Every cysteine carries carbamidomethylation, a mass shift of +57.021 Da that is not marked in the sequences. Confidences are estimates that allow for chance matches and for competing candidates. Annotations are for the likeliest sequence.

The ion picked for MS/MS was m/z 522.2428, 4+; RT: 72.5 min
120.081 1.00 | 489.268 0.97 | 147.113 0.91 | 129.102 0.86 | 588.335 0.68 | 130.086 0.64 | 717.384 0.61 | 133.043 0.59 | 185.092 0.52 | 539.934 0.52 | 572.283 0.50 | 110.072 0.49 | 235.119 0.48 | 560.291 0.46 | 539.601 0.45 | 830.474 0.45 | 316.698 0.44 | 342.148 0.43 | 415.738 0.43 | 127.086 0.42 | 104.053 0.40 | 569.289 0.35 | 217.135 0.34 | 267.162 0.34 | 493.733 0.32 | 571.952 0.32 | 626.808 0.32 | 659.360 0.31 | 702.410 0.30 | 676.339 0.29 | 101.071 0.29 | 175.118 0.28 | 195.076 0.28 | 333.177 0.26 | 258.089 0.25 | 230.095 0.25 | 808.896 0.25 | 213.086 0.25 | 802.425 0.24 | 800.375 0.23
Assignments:
147.11,y1
717.38,y6
830.47,y7
415.74,y7++
489.27,y8++
569.29,y9++
626.81,y10++
676.34,y11++
808.90,y13++
539.60,y13+++
571.95,y14+++
213.09,b2
129.10,y1-H2O
130.09,y1-NH3
560.29,y9-H2O++
800.38,y13-NH3++
195.08,b2-H2O
185.09,a2
230.10,internal PC-CO
235.12,internal PH
258.09,internal PC
101.07,imm. Q
110.07,imm. H
120.08,imm. F
133.04,imm. C(cam)
539.93,y13+++ isotope
572.28,y14+++ isotope
First choice: DPCPHQVDCFLSRPTEK
Chance of being right: 0.99
Monoisotopic mass: 2084.9408 Da
Precursor mass error: +0.6 ppm
Matched intensity: 73%
Bonds covered: 10 of 16
Taxon: Mus musculus
Measured neutral mass: 2084.942 Da

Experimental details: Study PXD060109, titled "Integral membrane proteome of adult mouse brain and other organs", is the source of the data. The sample comes from Mus musculus. Recorded for this sample: genotype: wild type; material: heart; extract: integral membrane fraction (carbonate-extracted); time: adult. Digest: trypsin.